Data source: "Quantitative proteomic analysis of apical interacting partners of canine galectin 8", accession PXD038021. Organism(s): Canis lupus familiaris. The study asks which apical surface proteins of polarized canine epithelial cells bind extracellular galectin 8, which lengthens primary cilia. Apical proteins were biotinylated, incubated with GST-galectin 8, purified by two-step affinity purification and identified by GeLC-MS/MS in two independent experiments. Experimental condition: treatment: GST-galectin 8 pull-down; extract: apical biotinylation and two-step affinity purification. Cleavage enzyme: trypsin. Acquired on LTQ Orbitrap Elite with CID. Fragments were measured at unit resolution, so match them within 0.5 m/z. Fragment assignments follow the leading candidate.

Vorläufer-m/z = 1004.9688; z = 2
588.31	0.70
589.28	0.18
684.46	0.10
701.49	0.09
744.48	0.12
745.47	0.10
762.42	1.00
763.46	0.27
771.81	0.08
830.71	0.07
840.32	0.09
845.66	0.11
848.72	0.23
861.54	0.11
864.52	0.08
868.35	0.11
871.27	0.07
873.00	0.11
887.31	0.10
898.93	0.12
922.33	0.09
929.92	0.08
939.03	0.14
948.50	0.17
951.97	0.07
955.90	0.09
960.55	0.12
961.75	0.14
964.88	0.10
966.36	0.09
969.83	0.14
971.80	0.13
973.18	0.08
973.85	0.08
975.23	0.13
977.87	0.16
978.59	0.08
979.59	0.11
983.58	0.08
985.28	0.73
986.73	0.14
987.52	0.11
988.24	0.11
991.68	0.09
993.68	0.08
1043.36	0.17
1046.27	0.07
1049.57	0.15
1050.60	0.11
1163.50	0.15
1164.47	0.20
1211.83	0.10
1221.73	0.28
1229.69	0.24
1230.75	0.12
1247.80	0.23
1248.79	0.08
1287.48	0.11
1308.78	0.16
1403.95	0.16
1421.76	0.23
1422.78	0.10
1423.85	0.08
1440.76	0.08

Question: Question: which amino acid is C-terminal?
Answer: K = lysine.

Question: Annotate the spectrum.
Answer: 588.31 is y5, 762.42 is y6, 861.54 is y7, 948.50 is y8, 1049.57 is y9, 1164.47 is y10, 1221.73 is y11, 1308.78 is y12, 848.72 is y15^2, 701.49 is b6, 845.66 is b8, 960.55 is b9, 1247.80 is b12, 1421.76 is b13, 684.46 is b6-NH3, 1229.69 is b12-H2O, 589.28 is y5 13C, 763.46 is y6 13C, 1050.60 is y9 13C, 1230.75 is b12-H2O 13C, 1248.79 is b12 13C, 1422.78 is b13 13C

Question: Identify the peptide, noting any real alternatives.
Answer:
1. TLVQQMSGDTSVC(pam)PNETK, probability 0.90

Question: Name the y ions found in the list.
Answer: y5, y6, y7, y8, y9, y10, y11, y12 and y15.

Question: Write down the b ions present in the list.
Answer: b6, b8, b9, b12 and b13.

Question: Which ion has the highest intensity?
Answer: The ion observed at m/z 762.42 is y6. It represents the last 6 residues (CPNETK), charge 1+.

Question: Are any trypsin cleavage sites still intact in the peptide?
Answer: No missed sites.